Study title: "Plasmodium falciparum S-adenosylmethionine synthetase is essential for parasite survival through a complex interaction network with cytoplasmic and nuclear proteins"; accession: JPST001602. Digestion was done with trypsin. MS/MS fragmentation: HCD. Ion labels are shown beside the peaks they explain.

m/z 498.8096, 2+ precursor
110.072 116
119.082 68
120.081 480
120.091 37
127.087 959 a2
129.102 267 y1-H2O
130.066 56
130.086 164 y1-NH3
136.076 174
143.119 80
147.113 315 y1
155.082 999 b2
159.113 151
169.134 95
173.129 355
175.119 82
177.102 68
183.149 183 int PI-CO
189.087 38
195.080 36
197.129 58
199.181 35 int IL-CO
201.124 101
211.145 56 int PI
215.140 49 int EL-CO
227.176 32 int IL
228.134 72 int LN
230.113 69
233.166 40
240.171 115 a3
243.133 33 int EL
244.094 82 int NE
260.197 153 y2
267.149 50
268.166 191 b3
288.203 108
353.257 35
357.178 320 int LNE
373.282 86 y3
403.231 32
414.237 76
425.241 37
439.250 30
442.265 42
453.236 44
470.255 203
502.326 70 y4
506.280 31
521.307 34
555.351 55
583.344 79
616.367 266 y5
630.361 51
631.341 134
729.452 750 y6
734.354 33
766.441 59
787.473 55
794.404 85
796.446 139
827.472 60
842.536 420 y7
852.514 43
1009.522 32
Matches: {"GPILNELIK": 0.99}
Formula: C46H81N11O13
Calculated monoisotopic mass: 995.6015 Da
Precursor error: +3.1 ppm
Cleavages seen: 7 of 8
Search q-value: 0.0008
Precursor neutral mass: 995.605 Da
Order not fixed by the main ion series: G1-P2